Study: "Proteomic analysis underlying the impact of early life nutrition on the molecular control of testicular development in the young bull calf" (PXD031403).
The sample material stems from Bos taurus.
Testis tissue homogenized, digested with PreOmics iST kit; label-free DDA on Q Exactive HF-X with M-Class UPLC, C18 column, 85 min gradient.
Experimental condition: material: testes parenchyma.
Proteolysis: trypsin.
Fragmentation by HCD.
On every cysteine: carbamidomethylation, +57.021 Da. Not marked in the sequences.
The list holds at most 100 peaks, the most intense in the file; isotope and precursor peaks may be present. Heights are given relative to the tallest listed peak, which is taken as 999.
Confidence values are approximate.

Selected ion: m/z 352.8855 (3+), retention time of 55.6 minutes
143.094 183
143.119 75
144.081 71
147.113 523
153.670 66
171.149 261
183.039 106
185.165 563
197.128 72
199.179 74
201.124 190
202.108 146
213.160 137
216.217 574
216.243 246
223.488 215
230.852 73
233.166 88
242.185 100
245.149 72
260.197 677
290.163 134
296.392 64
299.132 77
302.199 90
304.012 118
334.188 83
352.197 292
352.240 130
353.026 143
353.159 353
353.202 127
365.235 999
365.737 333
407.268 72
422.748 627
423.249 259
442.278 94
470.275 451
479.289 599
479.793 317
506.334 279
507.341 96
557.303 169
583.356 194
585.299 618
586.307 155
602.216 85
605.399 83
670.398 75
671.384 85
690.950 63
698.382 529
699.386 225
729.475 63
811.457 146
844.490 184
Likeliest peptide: VIDLRAELK
Probability correct: 99%
Modifications: none; Elemental formula: C47H85N13O14; Monoisotopic mass: 1055.6339 Da; Observed mass: 1055.635 Da
Peak annotations: 147.113 y(1) | 260.197 y(2) | 365.235 y(6)²⁺ | 844.490 y(7) | 422.748 y(7)²⁺ | 479.289 y(8)²⁺ | 213.160 b(2) | 242.185 y(2)-H2O | 185.165 a(2) | 470.275 internal-LRAE | 365.737 y(6)²⁺ iso1 | 423.249 y(7)²⁺ iso1 | 479.793 y(8)²⁺ iso1